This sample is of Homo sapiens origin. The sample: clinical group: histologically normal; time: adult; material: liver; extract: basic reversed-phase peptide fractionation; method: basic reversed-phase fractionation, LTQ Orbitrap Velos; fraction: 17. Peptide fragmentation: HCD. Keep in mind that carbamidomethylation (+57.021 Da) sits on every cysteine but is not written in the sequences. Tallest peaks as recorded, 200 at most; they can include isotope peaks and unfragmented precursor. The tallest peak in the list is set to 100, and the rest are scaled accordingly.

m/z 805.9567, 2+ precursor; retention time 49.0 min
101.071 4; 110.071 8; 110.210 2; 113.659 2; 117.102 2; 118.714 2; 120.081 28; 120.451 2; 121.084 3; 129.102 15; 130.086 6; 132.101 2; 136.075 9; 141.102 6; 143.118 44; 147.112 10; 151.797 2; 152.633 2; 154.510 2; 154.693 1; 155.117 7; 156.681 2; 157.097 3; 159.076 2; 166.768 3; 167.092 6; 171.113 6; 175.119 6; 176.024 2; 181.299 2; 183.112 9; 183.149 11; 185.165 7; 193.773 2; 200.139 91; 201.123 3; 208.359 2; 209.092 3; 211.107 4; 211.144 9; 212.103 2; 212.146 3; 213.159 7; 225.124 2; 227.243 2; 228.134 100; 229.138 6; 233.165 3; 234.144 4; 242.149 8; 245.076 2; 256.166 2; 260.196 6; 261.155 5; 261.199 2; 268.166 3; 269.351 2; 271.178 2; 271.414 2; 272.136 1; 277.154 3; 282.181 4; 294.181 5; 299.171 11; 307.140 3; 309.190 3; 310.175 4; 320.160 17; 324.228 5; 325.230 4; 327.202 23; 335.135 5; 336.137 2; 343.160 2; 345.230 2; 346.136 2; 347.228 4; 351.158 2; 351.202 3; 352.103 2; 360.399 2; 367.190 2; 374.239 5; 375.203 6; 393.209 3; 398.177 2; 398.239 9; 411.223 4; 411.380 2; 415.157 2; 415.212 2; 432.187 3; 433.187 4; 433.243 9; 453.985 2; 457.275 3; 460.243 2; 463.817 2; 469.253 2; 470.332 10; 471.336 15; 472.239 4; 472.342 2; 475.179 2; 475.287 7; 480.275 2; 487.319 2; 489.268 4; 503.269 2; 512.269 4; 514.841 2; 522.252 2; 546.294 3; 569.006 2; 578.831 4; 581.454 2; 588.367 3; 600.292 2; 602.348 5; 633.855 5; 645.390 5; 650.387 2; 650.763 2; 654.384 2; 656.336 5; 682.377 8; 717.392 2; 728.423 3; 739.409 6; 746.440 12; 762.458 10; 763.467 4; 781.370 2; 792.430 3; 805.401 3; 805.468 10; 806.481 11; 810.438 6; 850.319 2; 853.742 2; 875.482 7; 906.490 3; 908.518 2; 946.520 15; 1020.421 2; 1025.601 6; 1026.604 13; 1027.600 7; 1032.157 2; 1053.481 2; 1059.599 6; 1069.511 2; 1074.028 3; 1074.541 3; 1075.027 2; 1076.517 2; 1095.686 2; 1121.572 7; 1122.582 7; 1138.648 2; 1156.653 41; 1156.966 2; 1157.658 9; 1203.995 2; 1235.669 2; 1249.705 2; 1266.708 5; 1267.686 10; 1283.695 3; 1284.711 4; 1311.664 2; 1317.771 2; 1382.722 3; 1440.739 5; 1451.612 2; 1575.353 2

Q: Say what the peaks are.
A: 101.071 (imm(Q)), 129.102 (y1-H2O), 130.086 (y1-NH3), 143.118 (int(GL-CO)), 147.112 (y1), 159.076 (int(TG)), 171.113 (int(GL)), 183.112 (int(LS-H2O)), 183.149 (int(PL-CO)), 185.165 (int(IV-CO)), 200.139 (a2), 201.123 (int(LS)), 211.107 (b2-NH3), 211.144 (int(PL)), 212.146 (int(PL) 13C), 213.159 (int(IV)), 228.134 (b2), 229.138 (b2 13C), 234.144 (y2), 242.149 (int(LQ)), 282.181 (int(PLA)), 299.171 (int(GLQ)), 309.190 (b3-H2O), 310.175 (b3-NH3), 327.202 (b3), 347.228 (y3), 411.223 (int(PLAE)), 457.275 (y4-H2O), 475.287 (y4), 512.269 (int(PLAET)), 578.831 (y11^2), 588.367 (y5), 633.855 (y12-H2O^2), 645.390 (y6), 728.423 (y7-H2O), 746.440 (y7), 875.482 (y8), 946.520 (y9), 1059.599 (y10), 1138.648 (y11-H2O), 1156.653 (y11), 1157.658 (y11 13C), 1266.708 (y12-H2O), 1267.686 (y12-NH3), 1284.711 (y12)

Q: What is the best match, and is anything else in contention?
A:
- NIVQPLAETGLQLSK, probability 0.99

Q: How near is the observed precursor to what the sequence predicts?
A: The error is -3.1 ppm relative to the theoretical m/z of 805.9592.

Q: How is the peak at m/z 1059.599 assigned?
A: The ion y10 gives the peak at m/z 1059.599; it corresponds to the last 10 residues (LAETGLQLSK), charge 1+.

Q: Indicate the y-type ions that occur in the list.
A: y1, y2, y3, y4, y5, y6, y7, y8, y9, y10, y11 and y12.

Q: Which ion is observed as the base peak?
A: m/z 228.134 corresponds to b2, i.e. the first 2 residues (NI), charge 1+.